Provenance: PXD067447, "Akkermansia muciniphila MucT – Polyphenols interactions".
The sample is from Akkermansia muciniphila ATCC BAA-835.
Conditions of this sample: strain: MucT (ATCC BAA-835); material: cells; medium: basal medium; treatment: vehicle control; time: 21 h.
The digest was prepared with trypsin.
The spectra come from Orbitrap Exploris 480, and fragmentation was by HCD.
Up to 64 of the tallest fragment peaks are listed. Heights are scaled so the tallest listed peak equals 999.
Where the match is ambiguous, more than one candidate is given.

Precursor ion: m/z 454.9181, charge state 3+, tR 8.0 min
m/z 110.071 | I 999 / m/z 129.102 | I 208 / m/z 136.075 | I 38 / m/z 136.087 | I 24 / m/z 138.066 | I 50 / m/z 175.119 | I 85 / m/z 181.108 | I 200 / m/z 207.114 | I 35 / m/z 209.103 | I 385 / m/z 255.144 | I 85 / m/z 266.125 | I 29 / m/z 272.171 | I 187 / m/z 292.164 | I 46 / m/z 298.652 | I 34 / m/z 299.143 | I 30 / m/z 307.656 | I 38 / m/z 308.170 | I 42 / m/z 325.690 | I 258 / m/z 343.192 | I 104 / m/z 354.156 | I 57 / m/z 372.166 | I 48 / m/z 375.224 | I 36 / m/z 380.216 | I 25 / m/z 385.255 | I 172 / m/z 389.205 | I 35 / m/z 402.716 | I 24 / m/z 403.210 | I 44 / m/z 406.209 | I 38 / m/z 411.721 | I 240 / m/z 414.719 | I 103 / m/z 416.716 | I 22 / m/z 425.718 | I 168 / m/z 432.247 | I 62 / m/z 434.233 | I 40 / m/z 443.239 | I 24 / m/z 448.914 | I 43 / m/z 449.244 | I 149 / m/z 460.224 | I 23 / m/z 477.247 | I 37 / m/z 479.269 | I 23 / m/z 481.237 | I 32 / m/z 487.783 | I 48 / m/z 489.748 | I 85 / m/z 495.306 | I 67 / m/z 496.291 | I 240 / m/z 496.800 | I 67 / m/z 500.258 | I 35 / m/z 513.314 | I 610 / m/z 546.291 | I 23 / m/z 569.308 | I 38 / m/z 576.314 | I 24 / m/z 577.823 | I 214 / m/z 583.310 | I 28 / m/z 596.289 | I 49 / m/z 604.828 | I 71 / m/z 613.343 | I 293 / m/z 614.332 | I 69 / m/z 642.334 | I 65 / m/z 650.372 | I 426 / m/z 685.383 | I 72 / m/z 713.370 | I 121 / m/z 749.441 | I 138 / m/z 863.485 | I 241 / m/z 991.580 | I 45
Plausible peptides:
#1 HAYKNVHQIPR (confidence 99%)
Mods: none
Theoretical neutral mass: 1361.7317 Da
Precursor error: +0.6 ppm
Cleavages seen: 10 of 10
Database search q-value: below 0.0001
Observed mass: 1361.732 Da
Order not fixed by the main ion series: none
Ions assigned: imm. H = 110.071, y4 = 513.314, y5 = 650.372, b2 = 209.103, y10++ = 613.343, y5++ = 325.690, y7 = 863.485, y8++ = 496.291, y9++ = 577.823, a2 = 181.108, y2 = 272.171, y3 = 385.255, b7++ = 425.718, p-NH3+++ = 449.244, y6 = 749.441, b6 = 713.370, y2-NH3 = 255.144, y1 = 175.119, b8++ = 489.748, y10-NH3++ = 604.828, y4-H2O = 495.306, y7++ = 432.247, b3-H2O = 354.156, b5-H2O = 596.289, y8-NH3++ = 487.783, b3 = 372.166, int YK = 292.164, y8 = 991.580, p-H2O+++ = 448.914, int YKN = 406.209, imm. Y = 136.075, b5++ = 307.656, y9-NH3++ = 569.308, int AYKN = 477.247, y6++ = 375.224, b4 = 500.258, b5-H2O++ = 298.652, b8-NH3++ = 481.237, b5-NH3++ = 299.143, int HQ = 266.125, b9++ = 546.291, int KNVH = 479.269, b7-H2O++ = 416.716